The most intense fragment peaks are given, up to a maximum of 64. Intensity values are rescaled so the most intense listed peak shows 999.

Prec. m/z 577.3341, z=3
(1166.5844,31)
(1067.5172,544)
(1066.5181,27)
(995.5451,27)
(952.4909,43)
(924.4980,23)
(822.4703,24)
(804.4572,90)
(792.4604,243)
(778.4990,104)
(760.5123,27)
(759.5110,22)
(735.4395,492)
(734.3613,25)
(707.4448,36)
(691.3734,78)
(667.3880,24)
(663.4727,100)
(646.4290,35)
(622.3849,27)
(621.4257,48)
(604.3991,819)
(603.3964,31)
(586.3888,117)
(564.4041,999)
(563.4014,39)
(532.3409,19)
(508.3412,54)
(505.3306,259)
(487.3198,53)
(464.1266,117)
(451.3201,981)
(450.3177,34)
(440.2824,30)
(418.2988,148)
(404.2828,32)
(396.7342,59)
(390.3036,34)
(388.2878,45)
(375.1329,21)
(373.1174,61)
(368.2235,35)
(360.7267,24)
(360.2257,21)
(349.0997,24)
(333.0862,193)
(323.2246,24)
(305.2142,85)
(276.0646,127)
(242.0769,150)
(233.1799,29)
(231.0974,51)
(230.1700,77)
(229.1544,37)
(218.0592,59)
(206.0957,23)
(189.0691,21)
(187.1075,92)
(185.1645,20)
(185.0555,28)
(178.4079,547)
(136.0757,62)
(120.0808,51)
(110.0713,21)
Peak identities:
ion	m/z
int. SV	187.1075
int. MG	189.0691
int. GC(cam)	218.0592
int. C(cam)D	276.0646
tag ion	305.2142
int. GC(cam)D	333.0862
int. MGC(cam)	349.0997
int. C(cam)DV	375.1329
a1	390.3036
b1	418.2988
y1	451.3201
int. MGC(cam)D	464.1266
b2-H2O	487.3198
b2	505.3306
y2	564.4041
b3-H2O	586.3888
b3	604.3991
y3	663.4727
a4	707.4448
b4	735.4395
y4	778.4990
b5	792.4604
a6	924.4980
b6	952.4909
y6	995.5451
b7	1067.5172
b8	1166.5844
ID: (tmtpro)-LSVMGC(cam)DVLK(tmtpro)
Posterior probability: 99%
Mods: a TMTpro tag on the N-terminus, carbamidomethylation on C6 and a TMTpro tag on K10
Formula: C63[13C]14H134N14[15N]4O21S2
Theoretical neutral mass: 1728.9763 Da
Intensity explained: 74%
Cleavages seen: 9 of 9
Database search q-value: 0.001
Species: Homo sapiens

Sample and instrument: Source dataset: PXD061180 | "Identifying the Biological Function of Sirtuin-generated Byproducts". The sample material stems from Homo sapiens. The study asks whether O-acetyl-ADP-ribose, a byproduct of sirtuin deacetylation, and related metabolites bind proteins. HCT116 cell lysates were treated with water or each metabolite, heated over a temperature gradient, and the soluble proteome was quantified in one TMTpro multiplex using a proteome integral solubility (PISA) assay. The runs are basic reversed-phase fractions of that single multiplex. Conditions of this sample: strain: HCT116; material: cell lysate; extract: soluble fraction after 48-58 °C heat gradient; multiplexed treatments: water control, O-acetyl-ADP-ribose, ADP-ribose, nicotinamide, NAD, AMP (1 mM each). The proteins were cleaved with trypsin. The instrument in this experiment was Orbitrap Fusion Lumos; ions were fragmented by HCD.